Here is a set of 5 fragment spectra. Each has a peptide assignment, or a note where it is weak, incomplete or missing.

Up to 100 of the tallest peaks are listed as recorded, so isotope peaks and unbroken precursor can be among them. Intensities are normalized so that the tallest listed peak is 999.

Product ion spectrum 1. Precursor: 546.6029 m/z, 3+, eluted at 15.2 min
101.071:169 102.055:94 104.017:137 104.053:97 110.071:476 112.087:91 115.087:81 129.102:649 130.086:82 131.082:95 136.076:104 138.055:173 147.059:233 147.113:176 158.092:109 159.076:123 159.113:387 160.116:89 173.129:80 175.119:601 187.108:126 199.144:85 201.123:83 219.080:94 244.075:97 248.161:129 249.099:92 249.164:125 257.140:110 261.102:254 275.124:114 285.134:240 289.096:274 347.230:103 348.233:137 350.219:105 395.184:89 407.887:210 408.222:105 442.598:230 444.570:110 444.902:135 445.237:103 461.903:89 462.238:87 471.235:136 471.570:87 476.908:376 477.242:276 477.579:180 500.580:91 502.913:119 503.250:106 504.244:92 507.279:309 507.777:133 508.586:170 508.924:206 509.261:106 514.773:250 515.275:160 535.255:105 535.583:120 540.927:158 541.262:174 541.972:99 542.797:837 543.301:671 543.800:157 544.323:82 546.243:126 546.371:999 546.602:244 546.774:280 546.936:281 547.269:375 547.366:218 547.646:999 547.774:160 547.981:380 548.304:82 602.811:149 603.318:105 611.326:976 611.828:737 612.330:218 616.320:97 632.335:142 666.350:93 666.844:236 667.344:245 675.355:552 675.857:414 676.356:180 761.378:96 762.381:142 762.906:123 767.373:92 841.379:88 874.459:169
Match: NC[Propionamide]QHANAERPTVAR 90%
Molecular formula: C65H108N26O22S
Precursor error: +1.0 ppm
Organism: Homo sapiens
Residues the ladder does not order: N6-E8, R9-A13
Matched peaks: 101.071: imm Q, 102.055: imm E, 110.071: imm H, 112.087: imm R-17, 158.092: y1-17, 175.119: y1, 261.102: a2, 289.096: b2, 350.219: y6(2+), 407.887: y11(3+), 408.222: y11(3+)+i, 471.235: internal NAER, 507.279: y9(2+), 507.777: y9(2+)+i, 508.586: y13(3+), 508.924: y13(3+)+i, 509.261: y13(3+)+2i, 540.927: precursor-17(3+), 541.262: precursor-17(3+)+i, 542.797: y10(2+), 543.301: y10(2+)+i, 543.800: y10(2+)+2i, 546.602: precursor(3+), 546.936: precursor(3+)+i, 547.269: precursor(3+)+2i, 602.811: y11-17(2+), 603.318: y11-17(2+)+i, 611.326: y11(2+), 611.828: y11(2+)+i, 612.330: y11(2+)+2i, 666.350: y12-18(2+), 666.844: y12-17(2+), 667.344: y12-17(2+)+i, 675.355: y12(2+), 675.857: y12(2+)+i, 676.356: y12(2+)+2i, 762.381: y13(2+)

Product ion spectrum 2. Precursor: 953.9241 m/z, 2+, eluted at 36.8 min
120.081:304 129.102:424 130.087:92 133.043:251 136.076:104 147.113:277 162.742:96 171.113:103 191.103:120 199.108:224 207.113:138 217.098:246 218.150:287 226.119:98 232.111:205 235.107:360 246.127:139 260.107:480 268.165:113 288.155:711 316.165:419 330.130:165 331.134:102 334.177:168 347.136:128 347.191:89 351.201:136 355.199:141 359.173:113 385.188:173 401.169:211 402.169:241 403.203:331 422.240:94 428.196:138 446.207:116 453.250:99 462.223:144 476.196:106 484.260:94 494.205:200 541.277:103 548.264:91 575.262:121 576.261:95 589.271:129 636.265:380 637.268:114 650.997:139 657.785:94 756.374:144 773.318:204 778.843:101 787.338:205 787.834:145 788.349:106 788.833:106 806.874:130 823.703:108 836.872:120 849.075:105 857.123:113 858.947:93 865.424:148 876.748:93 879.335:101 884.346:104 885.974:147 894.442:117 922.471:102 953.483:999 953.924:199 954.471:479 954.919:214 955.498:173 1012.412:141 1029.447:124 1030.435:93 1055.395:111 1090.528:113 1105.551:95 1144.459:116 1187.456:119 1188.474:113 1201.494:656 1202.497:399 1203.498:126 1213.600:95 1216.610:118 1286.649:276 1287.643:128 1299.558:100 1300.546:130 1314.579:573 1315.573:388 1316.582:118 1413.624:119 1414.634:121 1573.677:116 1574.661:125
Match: FSVC[Carbamidomethyl]VLGDQQHC[Propionamide]DEAK 90%
Molecular formula: C79H123N23O28S2
Precursor error: -0.7 ppm
Organism: Homo sapiens
Residues the ladder does not order: F1-S2
Matched peaks: 120.081: imm F, 129.102: y1-18, 130.087: y1-17, 133.043: imm C(cam), 147.113: y1, 207.113: a2, 217.098: b2-18, 218.150: y2, 235.107: b2, 316.165: b3-18, 334.177: b3, 347.136: internal SVC[Carbamidomethyl], 347.191: y3, 359.173: internal VC[Carbamidomethyl]V, 446.207: internal SVC[Carbamidomethyl]V, 462.223: y4, 476.196: b4-18, 494.205: b4, 575.262: b5-18, 576.261: b5-18+i, 636.265: y5, 637.268: y5+i, 657.785: y11(2+), 773.318: y6, 787.338: y13(2+), 787.834: y13(2+)+i, 836.872: y14(2+), 884.346: y7-17, 953.924: precursor(2+), 1012.412: y8-17, 1029.447: y8, 1144.459: y9, 1201.494: y10, 1202.497: y10+i, 1203.498: y10+2i, 1314.579: y11, 1315.573: y11+i, 1316.582: y11+2i, 1413.624: y12, 1414.634: y12+i, 1573.677: y13

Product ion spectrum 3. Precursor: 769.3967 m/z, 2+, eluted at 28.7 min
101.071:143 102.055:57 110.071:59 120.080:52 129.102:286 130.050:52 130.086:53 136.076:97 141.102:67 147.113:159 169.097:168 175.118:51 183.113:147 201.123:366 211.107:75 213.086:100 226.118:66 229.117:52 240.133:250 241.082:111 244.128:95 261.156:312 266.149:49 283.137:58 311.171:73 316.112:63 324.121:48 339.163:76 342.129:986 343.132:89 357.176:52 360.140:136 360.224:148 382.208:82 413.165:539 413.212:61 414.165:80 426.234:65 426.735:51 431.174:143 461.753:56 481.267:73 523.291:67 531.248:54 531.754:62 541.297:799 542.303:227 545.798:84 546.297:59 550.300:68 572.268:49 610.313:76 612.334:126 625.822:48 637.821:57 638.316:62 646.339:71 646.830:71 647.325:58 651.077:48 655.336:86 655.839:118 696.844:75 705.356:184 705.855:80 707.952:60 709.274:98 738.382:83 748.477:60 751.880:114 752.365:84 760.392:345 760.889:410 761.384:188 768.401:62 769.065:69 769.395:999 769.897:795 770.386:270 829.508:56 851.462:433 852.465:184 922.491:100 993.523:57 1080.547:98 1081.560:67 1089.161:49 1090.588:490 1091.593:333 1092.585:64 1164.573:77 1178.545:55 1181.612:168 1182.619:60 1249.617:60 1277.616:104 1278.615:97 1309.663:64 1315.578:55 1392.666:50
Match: EVQTNDLKEVVNK with a sodium ion in place of a proton (+21.982 Da); the site is not settled 90%
Organism: Homo sapiens
Matched peaks: 101.071: imm Q, 102.055: a1, 129.102: y1-18, 130.086: y1-17, 147.113: y1, 201.123: a2, 211.107: b2-18, 229.117: b2, 244.128: y2-17, 261.156: y2, 339.163: b3-18, 357.176: b3, 360.224: y3, 531.248: b9-18(2+), 531.754: b9-18(2+)+i, 572.268: b5, 646.339: y11-18(2+), 646.830: y11-17(2+), 655.336: y11(2+), 655.839: y11(2+)+i, 709.274: b6, 760.392: precursor-18(2+), 760.889: precursor-17(2+), 761.384: precursor-17(2+)+i, 769.395: precursor(2+), 769.897: precursor(2+)+i, 829.508: y7, 1080.547: y9, 1081.560: y9+i, 1164.573: y10-17, 1178.545: b10, 1181.612: y10, 1182.619: y10+i, 1277.616: b11, 1278.615: b11+i, 1309.663: y11

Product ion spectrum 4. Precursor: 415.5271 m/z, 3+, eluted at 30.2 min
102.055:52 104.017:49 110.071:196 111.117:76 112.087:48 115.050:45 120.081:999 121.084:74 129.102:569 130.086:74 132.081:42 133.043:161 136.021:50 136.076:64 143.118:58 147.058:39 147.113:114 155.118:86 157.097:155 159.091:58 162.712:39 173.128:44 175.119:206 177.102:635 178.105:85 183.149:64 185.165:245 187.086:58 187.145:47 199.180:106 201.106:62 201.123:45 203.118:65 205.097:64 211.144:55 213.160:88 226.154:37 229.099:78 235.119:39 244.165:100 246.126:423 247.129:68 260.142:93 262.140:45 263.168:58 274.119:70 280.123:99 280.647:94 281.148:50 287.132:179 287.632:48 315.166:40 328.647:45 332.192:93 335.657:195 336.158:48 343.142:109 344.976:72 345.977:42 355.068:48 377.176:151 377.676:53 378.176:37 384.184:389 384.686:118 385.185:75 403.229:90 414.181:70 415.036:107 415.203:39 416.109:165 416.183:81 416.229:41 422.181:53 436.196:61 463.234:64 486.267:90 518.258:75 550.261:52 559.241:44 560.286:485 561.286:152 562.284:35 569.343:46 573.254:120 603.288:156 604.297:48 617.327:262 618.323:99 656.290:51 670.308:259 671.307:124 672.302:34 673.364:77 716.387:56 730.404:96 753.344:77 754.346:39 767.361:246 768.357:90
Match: GFC[Carbamidomethyl]LPPHC[Propionamide]SR 75%
Matched peaks: 110.071: imm H, 112.087: imm R-17, 120.081: imm F, 121.084: imm F+i, 133.043: imm C(cam), 175.119: y1, 177.102: a2, 178.105: a2+i, 187.086: b2-18, 205.097: b2, 287.132: y4(2+), 287.632: y4(2+)+i, 335.657: y5(2+), 336.158: y5(2+)+i, 384.184: y6(2+), 384.686: y6(2+)+i, 385.185: y6(2+)+2i, 436.196: y3, 573.254: y4, 670.308: y5, 671.307: y5+i, 767.361: y6

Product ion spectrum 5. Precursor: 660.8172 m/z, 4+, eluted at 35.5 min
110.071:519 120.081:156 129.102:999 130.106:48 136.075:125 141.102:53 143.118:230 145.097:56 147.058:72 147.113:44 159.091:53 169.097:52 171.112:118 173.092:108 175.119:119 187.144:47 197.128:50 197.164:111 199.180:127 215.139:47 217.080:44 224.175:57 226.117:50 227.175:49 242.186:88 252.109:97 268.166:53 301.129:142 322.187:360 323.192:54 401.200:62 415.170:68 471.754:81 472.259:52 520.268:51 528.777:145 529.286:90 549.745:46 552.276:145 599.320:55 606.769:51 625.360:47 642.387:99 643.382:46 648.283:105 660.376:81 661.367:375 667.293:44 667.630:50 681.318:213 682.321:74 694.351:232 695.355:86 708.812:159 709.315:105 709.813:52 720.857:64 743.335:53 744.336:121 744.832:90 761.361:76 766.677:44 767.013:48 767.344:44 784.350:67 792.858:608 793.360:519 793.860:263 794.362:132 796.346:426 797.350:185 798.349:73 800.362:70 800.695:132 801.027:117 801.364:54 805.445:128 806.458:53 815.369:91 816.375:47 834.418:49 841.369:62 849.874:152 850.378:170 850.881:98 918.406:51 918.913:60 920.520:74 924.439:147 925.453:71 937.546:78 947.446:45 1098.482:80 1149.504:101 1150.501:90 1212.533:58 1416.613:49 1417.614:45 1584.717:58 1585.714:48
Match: KLTALDYHNPAGFNC[Propionamide]KDETEFR 90%
Molecular formula: C116H174N32O37S
Precursor error: -1.6 ppm
Organism: Homo sapiens
Residues the ladder does not order: K1-L2, A4-D6, G12-F13
Matched peaks: 110.071: imm H, 120.081: imm F, 136.075: imm Y, 141.102: internal PA-28, 145.097: internal TA-28, 169.097: internal PA, 173.092: internal TA, 175.119: y1, 187.144: internal LT-28, 197.128: internal LT-18, 215.139: internal LT, 224.175: b2-18, 226.117: y3(2+), 242.186: b2, 252.109: internal HN, 301.129: internal YH, 322.187: y2, 323.192: y2+i, 401.200: internal TALD, 415.170: internal YHN, 471.754: b8(2+), 472.259: b8(2+)+i, 520.268: b9-17(2+), 528.777: b9(2+), 549.745: y8(2+), 552.276: y4, 606.769: y9(2+), 625.360: b6-17, 642.387: b6, 681.318: y5, 682.321: y5+i, 708.812: y11(2+), 709.315: y11(2+)+i, 709.813: y11(2+)+2i, 744.336: y12(2+), 744.832: y12(2+)+i, 766.677: y19(3+), 767.013: y19(3+)+i, 767.344: y19(3+)+2i, 784.350: y13-17(2+), 792.858: y13(2+), 793.360: y13(2+)+i, 793.860: y13(2+)+2i, 794.362: y13(2+)+3i, 796.346: y6, 797.350: y6+i, 798.349: y6+2i, 800.362: y20(3+), 800.695: y20(3+)+i, 801.027: y20(3+)+2i, 801.364: y20(3+)+3i, 805.445: b7, 841.369: y14-17(2+), 849.874: y14(2+), 850.378: y14(2+)+i, 850.881: y14(2+)+2i, 918.406: y15(2+), 918.913: y15(2+)+i, 924.439: y7, 1098.482: y8, 1149.504: y19(2+), 1212.533: y9, 1416.613: y11, 1417.614: y11+i, 1584.717: y13, 1585.714: y13+i

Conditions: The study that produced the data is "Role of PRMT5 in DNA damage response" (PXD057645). Organism of origin: Homo sapiens. The digest was prepared with trypsin. Fragmentation was carried out by HCD, with Orbitrap Exploris 240 as the instrument.